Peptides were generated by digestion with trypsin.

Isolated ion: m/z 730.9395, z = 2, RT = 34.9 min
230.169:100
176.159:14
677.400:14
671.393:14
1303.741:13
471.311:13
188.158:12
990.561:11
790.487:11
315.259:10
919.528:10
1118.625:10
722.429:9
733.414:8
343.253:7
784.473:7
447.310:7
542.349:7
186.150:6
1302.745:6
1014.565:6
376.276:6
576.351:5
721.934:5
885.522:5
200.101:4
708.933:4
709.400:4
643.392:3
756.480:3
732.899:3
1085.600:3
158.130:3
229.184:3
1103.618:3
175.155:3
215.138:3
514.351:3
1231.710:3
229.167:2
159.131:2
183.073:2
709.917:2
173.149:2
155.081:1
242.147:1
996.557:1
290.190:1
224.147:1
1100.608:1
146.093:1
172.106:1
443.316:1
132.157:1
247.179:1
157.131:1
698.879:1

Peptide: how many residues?
The peptide has 9 residues.

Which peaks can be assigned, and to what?
172.11 -> internal QA-CO, 200.10 -> internal QA, 215.14 -> internal LT, 230.17 -> tag ion, 315.26 -> a(1), 343.25 -> b(1), 376.28 -> y(1), 443.32 -> a(2), 447.31 -> y(2), 471.31 -> b(2), 514.35 -> a(3), 542.35 -> b(3), 576.35 -> y(3), 643.39 -> a(4), 671.39 -> b(4), 677.40 -> y(4), 721.93 -> precursor-H2O++, 722.43 -> precursor-NH3++, 756.48 -> a(5), 784.47 -> b(5), 790.49 -> y(5), 885.52 -> b(6), 919.53 -> y(6), 990.56 -> y(7), 996.56 -> b(7)-H2O, 1014.57 -> b(7), 1085.60 -> b(8), 1100.61 -> y(8)-H2O, 1118.63 -> y(8)

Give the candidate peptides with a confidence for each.
1. (+229.16)-LQAELTEAK(+229.16) (confident)

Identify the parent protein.
Uncharacterized protein (HaLaN_17091, A0A699ZBI0, Haematococcus lacustris), residues 82 to 90.

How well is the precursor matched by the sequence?
The calculated m/z comes out at 730.9399, for an error of -0.5 ppm.

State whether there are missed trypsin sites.
Missed cleavages: none.